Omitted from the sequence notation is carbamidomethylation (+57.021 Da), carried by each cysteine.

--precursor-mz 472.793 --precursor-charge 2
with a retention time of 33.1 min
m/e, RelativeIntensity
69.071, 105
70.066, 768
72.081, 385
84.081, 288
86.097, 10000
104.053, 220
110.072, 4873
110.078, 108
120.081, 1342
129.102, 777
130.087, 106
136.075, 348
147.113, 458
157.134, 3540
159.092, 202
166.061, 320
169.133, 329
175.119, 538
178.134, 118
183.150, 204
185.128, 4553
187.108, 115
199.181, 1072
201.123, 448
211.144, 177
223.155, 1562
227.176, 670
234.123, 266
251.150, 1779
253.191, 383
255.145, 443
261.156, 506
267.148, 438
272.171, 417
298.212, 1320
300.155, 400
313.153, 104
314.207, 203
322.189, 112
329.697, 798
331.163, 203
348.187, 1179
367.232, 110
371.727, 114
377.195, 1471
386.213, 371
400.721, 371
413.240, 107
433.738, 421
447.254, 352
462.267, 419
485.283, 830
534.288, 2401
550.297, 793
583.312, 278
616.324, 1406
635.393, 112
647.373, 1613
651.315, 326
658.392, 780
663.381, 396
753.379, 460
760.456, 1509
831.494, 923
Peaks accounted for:
mz,ion
72.081,imm(V)
84.081,imm(K-NH3)
86.097,imm(L/I)
129.102,y(1)-H2O
130.087,y(1)-NH3
147.113,y(1)
157.134,a(2)
185.128,b(2)
187.108,internal SV
199.181,internal LL-CO
201.123,internal LS
227.176,internal LL
261.156,y(2)
298.212,b(3)
314.207,internal LLS
331.163,y(3)-NH3
348.187,y(3)
371.727,y(7)-H2O^2
447.254,y(4)
534.288,y(5)
647.373,y(6)
760.456,y(7)
831.494,y(8)
Sequence: IALLSVSNK - secure, 99%
Chemical formula: C42H77N11O13
Theoretical neutral mass: 943.5702 Da
Cleavages seen: 8 of 8
Protein match: Bifunctional purine biosynthesis protein ATIC (PSYICH_LOCUS1701, A0A9P0CFK2)
Location: 8-16
Protein's organism: Psylliodes chrysocephalus
Stretches of unproven order: none

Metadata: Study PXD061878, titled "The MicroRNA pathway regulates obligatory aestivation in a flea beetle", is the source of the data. The sample comes from Psylliodes chrysocephalus. Recorded for this sample: material: whole body, adult females (pool of 4). Protease for the digest: trypsin. How were the spectra acquired? On Q Exactive, using HCD.